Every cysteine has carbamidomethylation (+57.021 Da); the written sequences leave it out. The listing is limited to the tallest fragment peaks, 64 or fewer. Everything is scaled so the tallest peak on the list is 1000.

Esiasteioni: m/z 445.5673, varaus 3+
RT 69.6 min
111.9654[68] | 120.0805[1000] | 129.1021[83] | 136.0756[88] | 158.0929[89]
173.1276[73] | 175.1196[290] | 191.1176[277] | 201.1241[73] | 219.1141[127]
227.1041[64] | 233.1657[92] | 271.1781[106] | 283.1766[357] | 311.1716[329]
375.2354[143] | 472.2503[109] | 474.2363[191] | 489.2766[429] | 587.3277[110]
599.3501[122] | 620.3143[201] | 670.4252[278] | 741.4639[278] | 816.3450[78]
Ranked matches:
1) NT[Dehydrated]LYLQMNSLR (0.85)
2) something else (0.15)
Formula: C58H95N17O17S
Calculated monoisotopic mass: 1333.6813 Da
Backbone bonds with an ion: 7 of 10
Observed mass: 1333.680 Da
Interpreted peaks:
mz,ion
489.28,y4
283.18,a3
311.17,b3
175.12,y1
620.31,y5
474.24,b4
375.24,y3
587.33,b5
472.25,y4-17
271.18,y2-17
158.09,y1-17
136.08,Y immonium
173.13,SL-28 internal
201.12,SL internal

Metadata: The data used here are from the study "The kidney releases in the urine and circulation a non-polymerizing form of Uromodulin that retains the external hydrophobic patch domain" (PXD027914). Species: Homo sapiens. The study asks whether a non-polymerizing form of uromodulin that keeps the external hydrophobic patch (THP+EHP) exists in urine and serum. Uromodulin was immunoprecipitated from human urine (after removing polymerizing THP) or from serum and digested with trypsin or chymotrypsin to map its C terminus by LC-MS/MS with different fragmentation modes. Recorded for this sample: material: urine; method: Orbitrap Exploris 480, FAIMS 3 compensation voltages, 180 min gradient. Proteins were subjected to digestion with trypsin. Fragmentation used: HCD.